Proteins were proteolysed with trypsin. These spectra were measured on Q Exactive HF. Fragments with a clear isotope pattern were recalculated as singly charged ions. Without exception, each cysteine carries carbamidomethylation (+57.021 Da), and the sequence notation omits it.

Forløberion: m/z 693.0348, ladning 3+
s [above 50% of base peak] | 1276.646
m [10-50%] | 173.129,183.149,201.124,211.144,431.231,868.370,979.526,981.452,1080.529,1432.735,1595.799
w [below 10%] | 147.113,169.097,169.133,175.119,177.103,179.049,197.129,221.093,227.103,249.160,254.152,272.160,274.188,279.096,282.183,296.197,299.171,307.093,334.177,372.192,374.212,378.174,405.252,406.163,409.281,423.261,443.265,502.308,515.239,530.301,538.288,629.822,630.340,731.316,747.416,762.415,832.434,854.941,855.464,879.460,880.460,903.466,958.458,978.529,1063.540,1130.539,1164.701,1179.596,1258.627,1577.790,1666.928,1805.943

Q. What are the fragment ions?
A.
- y1, 147.11
- int(AP), 169.10
- int(VP-28), 169.13
- a2, 173.13
- int(PI-28), 183.15
- int(VP), 197.13
- b2, 201.12
- int(PI), 211.14
- int(YG), 221.09
- b3-18, 254.15
- b3, 272.16
- int(IAP), 282.18
- int(VPV), 296.20
- int(IYG), 334.18
- y3, 378.17
- int(PVVL), 409.28
- int(PIYG), 431.23
- y4, 515.24
- int(PIYGV), 530.30
- y11-18(2+), 629.82
- y6, 731.32
- y15(2+), 854.94
- y7, 868.37
- y16(2+), 903.47
- y8, 981.45
- y9, 1080.53
- y10, 1179.60
- y11-18, 1258.63
- y11, 1276.65
- y13, 1432.74
- y14-18, 1577.79
- y14, 1595.80
- y16, 1805.94

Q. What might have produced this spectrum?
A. SIAPIYGVPVVLHTDHCAK (99%)

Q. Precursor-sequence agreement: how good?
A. The calculated value is m/z 693.0348, and the resulting error is 0.0 ppm.